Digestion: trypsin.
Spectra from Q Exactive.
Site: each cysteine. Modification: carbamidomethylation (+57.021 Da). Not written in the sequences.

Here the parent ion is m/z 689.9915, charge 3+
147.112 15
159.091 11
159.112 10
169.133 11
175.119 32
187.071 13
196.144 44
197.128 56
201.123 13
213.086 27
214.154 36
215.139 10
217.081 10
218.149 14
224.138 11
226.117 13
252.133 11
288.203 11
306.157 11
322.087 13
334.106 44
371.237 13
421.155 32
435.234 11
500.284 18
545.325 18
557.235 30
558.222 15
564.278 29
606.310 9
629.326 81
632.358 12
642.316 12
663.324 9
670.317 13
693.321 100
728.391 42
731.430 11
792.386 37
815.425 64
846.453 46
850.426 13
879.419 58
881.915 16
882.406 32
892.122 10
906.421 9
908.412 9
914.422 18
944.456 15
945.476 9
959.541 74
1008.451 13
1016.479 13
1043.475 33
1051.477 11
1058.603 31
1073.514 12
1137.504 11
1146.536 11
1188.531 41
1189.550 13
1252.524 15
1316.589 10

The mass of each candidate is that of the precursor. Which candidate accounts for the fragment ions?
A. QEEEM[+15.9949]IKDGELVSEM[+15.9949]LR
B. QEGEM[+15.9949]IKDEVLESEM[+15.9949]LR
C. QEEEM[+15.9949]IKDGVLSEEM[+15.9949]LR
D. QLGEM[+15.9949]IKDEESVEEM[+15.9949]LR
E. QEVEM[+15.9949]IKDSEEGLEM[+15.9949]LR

The answer is D. Count of matched b and y ions: 4 for A, 4 for B, 5 for C, 11 for D and 4 for E.

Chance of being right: 99%
What each peak is: 175.119 y1 | 214.154 a2 | 224.138 b2-H2O | 288.203 y2 | 334.106 int. GEM[+15.9949] | 371.237 y3-CH4SO | 435.234 y3 | 500.284 y4-CH4SO | 557.235 b5-H2O | 558.222 b5-NH3 | 564.278 y4 | 629.326 y5-CH4SO | 670.317 b6-H2O | 693.321 y5 | 728.391 y6-CH4SO | 792.386 y6 | 815.425 y7-CH4SO | 879.419 y7 | 914.422 b8-NH3 | 1008.451 y8 | 1043.475 b9-NH3 | 1137.504 y9 | 1188.531 y10-CH4SO | 1189.550 b10 | 1252.524 y10